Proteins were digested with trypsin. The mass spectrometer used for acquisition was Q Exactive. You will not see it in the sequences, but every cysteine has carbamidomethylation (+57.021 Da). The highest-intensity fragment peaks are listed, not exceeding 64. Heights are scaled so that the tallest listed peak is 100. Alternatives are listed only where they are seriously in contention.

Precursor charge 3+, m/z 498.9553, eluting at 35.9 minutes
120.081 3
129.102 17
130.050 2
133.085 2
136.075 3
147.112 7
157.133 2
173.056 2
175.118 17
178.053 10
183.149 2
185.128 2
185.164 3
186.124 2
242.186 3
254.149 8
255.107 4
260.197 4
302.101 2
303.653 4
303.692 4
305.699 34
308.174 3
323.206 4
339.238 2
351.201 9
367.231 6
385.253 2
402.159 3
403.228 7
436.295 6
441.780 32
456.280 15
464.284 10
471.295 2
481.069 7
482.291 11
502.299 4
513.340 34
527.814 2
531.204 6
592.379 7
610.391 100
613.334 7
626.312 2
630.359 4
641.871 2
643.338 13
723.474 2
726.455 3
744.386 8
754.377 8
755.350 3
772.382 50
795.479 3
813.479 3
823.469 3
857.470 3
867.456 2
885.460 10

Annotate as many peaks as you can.
610.391 y6, 772.382 b7, 513.340 y5, 305.699 y6++, 129.102 y1-H2O, 643.338 b6, 464.284 internal PPGVL, 885.460 b8, 351.201 internal PPGV, 254.149 internal PGV, 744.386 a7, 754.377 b7-H2O, 147.112 y1, 367.231 internal PGVL, 260.197 y2, 755.350 b7-NH3, 857.470 a8, 242.186 b2, 402.159 internal TQGD, 626.312 b6-NH3, 173.056 internal GD, 867.456 b8-H2O, 723.474 y7, 471.295 b4

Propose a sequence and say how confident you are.
  KLTQGDELPPGVLK (99%)

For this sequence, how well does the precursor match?
The error is -0.9 ppm relative to the theoretical m/z of 498.9557.

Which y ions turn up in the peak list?
y1, y2, y5, y6 and y7.

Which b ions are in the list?
b2, b4, b6, b7 and b8.